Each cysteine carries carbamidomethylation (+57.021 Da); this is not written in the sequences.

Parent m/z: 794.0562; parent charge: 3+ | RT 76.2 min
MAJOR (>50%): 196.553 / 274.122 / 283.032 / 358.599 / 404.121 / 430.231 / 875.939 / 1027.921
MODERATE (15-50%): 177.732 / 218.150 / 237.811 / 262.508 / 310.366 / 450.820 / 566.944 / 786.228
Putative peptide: ICDQISDAVLDAHLRQDPDAK
Posterior probability: 60%
Could also be: something else (confidence 40%)
Neutral mass: 2379.147 Da
Assigned peaks: 218.150: y2; 274.122: b2; 404.121: int(CDQ); 430.231: y4; 875.939: y16^2

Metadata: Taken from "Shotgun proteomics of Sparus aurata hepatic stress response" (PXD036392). Species: Sparus aurata. Recorded for this sample: material: liver; trial: overcrowding; time: 54 days. Proteins were digested with trypsin. Acquisition was done on Q Exactive.